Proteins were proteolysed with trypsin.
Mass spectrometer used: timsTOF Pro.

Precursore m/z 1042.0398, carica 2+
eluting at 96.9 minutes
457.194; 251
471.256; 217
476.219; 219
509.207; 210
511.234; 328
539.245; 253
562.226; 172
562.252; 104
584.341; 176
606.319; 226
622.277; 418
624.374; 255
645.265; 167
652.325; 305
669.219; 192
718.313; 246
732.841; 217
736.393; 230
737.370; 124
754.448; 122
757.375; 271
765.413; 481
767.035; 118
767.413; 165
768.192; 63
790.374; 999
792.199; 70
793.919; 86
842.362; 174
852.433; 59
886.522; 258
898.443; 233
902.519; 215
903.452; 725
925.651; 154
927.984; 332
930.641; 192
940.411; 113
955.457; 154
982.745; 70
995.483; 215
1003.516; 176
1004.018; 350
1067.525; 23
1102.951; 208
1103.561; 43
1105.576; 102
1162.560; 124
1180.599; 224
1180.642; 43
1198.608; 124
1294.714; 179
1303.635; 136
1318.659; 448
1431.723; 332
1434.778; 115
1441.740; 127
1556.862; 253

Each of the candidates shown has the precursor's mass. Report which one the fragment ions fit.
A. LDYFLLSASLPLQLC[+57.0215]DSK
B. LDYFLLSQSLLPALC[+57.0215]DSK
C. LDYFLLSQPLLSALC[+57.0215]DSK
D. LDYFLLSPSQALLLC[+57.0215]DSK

Option B: LDYFLLSQSLLPALC[+57.0215]DSK. Totals of matched b and y ions: 9 for A, 14 for B, 10 for C and 9 for D.

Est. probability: 0.99
Assignments: 790.374 y7, 903.452 y8, 765.413 b6, 1318.659 y12, 622.277 y5, 927.984 y16(2+), 1431.723 y13, 652.325 b5, 539.245 b4, 1556.862 b14-H2O, 509.207 y4, 852.433 b7, 1103.561 y10, 1180.642 b10, 1067.525 b9